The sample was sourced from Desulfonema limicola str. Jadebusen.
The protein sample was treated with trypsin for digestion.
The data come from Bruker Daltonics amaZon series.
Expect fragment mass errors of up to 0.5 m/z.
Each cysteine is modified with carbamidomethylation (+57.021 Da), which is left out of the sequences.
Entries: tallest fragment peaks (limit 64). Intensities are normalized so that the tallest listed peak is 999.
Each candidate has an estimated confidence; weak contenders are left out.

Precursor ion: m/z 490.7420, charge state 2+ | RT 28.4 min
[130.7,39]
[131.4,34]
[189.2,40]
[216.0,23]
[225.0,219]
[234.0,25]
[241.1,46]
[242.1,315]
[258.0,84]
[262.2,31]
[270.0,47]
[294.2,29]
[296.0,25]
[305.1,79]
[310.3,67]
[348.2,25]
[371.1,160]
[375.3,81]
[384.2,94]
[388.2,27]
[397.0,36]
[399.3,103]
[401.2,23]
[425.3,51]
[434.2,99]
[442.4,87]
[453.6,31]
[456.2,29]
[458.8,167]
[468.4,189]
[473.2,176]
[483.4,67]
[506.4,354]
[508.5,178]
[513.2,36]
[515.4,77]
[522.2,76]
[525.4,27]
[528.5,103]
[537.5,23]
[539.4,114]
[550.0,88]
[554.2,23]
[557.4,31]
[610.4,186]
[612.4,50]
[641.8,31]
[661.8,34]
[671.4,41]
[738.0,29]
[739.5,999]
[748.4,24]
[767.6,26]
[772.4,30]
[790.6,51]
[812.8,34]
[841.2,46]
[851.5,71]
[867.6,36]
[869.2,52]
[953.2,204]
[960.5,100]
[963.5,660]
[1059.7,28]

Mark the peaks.
305.1 = y3, 468.4 = y4, 539.4 = y5, 610.4 = y6, 739.5 = y7, 867.6 = y8, 434.2 = y8++, 242.1 = b2, 371.1 = b3, 442.4 = b4, 513.2 = b5

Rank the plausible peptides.
IQEAAYTGK (prob. 0.99)

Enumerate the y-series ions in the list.
y3, y4, y5, y6, y7 and y8.

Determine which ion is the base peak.
The signal at m/z 739.5 corresponds to y7, namely the last 7 residues (EAAYTGK), charge 1+.

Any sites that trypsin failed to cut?
No missed sites.